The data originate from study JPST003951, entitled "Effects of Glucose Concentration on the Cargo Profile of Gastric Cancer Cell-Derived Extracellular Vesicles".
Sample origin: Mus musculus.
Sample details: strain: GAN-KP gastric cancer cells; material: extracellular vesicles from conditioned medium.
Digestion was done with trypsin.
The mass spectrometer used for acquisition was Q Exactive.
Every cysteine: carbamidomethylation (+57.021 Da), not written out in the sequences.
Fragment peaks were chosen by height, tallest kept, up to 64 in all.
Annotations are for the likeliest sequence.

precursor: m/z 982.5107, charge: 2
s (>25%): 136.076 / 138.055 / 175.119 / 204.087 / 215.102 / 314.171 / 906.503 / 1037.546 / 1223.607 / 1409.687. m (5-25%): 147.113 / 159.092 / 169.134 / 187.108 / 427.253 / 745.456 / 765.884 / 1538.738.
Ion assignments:
y1 +R	175.119
y8	906.503
y9 +M	1037.546
y11 +GE	1223.607
y12 +W	1409.687
b2 +DV	215.102
b3 +V	314.171
b4 +L	427.253
a2	187.108
imm. Y	136.076
imm. W	159.092
Top hit: DVVLQWGEMPTSVAYIR
ID confidence: 0.99
Modified residues: none; Elemental formula: C89H138N22O26S; Calculated mass: 1962.9873 Da; Intensity explained: 79%; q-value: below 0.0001; Observed mass: 1963.007 Da; Order taken from the database: D1-V2, G7-E8, P10-I16